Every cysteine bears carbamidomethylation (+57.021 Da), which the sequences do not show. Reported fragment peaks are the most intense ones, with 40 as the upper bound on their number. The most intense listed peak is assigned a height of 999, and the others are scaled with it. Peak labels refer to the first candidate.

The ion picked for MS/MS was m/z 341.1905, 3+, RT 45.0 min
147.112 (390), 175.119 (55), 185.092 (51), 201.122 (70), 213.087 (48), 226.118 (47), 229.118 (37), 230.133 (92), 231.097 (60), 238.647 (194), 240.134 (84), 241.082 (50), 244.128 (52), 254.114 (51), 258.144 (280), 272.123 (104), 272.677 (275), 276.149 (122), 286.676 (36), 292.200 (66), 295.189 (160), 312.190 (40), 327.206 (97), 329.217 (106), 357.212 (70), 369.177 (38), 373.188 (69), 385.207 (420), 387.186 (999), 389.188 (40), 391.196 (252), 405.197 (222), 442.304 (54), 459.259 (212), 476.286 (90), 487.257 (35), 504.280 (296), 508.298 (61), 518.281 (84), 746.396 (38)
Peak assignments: y1 +K 147.11 | y3 +EE 405.20 | y4 +I 518.28 | b3 +FKD 391.20 | b4 +L 504.28 | y2-H2O 258.14 | y3-H2O 387.19 | b3-H2O 373.19 | b4-NH3 487.26 | b4-NH3++ 244.13 | a4 476.29 | int DL-CO 201.12 | int DL 229.12 | int KDL 357.21
Putative peptide: FKDLIEEK, 99%
Mods: none
Formula: C47H76N10O15
Calculated monoisotopic mass: 1020.5492 Da
Backbone bonds with an ion: 4 of 7
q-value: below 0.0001
Organism: Homo sapiens
Order not shown by the fragments: F1-D3

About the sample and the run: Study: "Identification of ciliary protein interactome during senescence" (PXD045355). Sample from Homo sapiens. Experimental condition: strain: RPTEC/TERT1; material: renal proximal tubular epithelial cells; genotype: APEX2 only; extract: streptavidin enrichment of biotinylated proteins. Proteolysis: trypsin. The mass spectrometer was Q Exactive.